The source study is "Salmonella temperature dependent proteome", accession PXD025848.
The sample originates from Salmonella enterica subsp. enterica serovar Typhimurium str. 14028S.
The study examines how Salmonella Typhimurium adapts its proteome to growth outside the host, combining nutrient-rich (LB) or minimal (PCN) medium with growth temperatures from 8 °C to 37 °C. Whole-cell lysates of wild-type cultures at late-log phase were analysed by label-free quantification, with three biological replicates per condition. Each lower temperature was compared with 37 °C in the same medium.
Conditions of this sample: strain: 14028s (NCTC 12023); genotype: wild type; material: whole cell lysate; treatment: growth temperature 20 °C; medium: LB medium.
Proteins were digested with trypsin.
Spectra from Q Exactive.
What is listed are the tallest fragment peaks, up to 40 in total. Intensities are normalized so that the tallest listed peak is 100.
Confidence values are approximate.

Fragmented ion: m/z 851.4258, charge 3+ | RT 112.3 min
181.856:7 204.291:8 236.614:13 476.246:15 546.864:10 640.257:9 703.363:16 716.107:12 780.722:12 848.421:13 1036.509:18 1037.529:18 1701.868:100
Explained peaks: {"y4": 476.246, "y6": 703.363, "b8": 848.421, "y9": 1036.509}
Potential peptides:
1) FSSQGEIVLALQDQGFENINQSK (60%)
2) other (40%)
Observed mass: 2551.256 Da